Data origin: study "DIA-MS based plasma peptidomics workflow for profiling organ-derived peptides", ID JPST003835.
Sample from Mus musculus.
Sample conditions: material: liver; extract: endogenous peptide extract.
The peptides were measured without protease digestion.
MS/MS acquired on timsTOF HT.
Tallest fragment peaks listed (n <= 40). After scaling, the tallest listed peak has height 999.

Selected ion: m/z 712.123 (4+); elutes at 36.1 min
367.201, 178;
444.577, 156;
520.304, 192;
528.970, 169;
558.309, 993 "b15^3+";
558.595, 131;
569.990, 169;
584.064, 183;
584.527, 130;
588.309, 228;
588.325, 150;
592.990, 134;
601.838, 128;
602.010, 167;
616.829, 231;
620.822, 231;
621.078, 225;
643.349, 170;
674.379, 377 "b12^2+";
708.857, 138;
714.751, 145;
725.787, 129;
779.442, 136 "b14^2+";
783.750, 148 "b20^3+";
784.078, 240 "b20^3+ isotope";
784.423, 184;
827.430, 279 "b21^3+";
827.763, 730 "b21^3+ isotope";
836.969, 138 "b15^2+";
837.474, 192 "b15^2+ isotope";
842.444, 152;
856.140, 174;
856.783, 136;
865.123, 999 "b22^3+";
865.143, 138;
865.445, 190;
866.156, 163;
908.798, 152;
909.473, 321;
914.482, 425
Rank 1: REKLPVHKSGNTPLDMNQFRMLFS, high
Theoretical neutral mass: 2844.4527 Da | Cleavages seen: 6 of 23 | Measured neutral mass: 2844.463 Da | Residues the ladder does not order: R1-T12, P13-L14, M16-R20, F23-S24